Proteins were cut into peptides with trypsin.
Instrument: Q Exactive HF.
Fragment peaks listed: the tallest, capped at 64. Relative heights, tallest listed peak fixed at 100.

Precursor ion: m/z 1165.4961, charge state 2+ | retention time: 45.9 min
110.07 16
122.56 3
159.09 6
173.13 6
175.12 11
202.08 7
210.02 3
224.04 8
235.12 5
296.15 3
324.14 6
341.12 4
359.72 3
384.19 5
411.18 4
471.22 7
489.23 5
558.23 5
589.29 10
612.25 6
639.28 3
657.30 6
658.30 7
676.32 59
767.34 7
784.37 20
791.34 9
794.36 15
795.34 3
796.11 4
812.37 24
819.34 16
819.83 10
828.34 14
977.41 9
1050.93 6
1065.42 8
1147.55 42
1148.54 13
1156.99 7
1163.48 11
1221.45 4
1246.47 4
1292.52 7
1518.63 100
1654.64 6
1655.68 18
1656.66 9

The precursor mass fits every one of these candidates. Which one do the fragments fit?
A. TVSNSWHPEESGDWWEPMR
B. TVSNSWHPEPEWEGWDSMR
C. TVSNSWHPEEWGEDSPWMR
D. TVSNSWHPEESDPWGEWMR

TVSNSWHPEEWGEDSPWMR (C). Count of matched b and y ions: 9 for A, 8 for B, 13 for C and 9 for D.

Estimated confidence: confident
Labelled peaks:
110.07: immonium H
159.09: immonium W
173.13: a2
175.12: y1
202.08: int SN
235.12: int HP
296.15: int WH-28
324.14: int WH
384.19: b4-18
411.18: int SWH
471.22: b5-18
489.23: b5
589.29: y4
657.30: b6-18
658.30: y5-18
676.32: y5
784.37: a7
791.34: y6
794.36: b7-18
795.34: b7-17
812.37: b7
819.34: b14-17^2
819.83: y13-17^2
828.34: y13^2
977.41: y8
1065.42: y17^2
1156.99: p-17^2
1163.48: y9
1292.52: y10
1518.63: y12
1654.64: b14
1655.68: y13